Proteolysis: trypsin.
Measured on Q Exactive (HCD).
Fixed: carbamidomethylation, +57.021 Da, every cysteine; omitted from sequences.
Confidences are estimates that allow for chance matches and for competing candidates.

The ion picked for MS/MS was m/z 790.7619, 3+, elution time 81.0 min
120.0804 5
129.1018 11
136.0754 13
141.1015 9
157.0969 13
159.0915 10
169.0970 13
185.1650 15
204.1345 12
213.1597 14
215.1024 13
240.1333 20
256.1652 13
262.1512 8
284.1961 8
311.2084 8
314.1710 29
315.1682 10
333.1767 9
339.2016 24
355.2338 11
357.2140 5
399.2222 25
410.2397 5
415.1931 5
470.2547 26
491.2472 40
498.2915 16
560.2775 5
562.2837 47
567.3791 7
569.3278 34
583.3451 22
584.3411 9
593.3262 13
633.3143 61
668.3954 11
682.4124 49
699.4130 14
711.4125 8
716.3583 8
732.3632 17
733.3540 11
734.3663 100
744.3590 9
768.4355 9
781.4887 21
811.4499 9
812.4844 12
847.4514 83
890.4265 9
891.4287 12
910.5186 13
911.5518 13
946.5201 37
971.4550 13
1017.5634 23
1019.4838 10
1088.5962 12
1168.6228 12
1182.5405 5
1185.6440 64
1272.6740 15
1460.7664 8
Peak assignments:
m/z 734.3663: y8+
m/z 847.4514: y9+
m/z 1185.6440: b12+
m/z 633.3143: y7+
m/z 682.4124: b7+
m/z 562.2837: y6+
m/z 491.2472: y5+
m/z 946.5201: y10+
m/z 569.3278: b6+
m/z 314.1710: b3+
m/z 399.2222: DVLA internal
m/z 339.2016: PAAV internal
m/z 1017.5634: y11+
m/z 781.4887: b8+
m/z 240.1333: PAA internal
m/z 498.2915: b5+
m/z 1272.6740: y14+
m/z 185.1650: VL-CO internal
m/z 213.1597: VL internal
m/z 215.1024: b2+
m/z 256.1652: LAA internal
m/z 593.3262: y13++
m/z 910.5186: b9+
m/z 169.0970: PA internal
m/z 1168.6228: y13-NH3+
m/z 1088.5962: y12+
m/z 204.1345: y2+
m/z 129.1018: y1-H2O+
m/z 355.2338: VLAA internal
m/z 315.1682: y3-H2O+
m/z 333.1767: y3+
m/z 141.1015: PA-CO internal
m/z 716.3583: y8-H2O+
m/z 1460.7664: y16+
m/z 284.1961: VLA internal
m/z 357.2140: ITAA internal
Possible peptides: {"VDVLAALVESTSPAAVITAAGTEGK": "secure, 99%"}
Modified residues: none | Calculated monoisotopic mass: 2369.2690 Da | Error: -2.1 ppm | Share of listed intensity explained: 75% | Backbone bonds with an ion: 19 of 24 | Precursor neutral mass: 2369.264 Da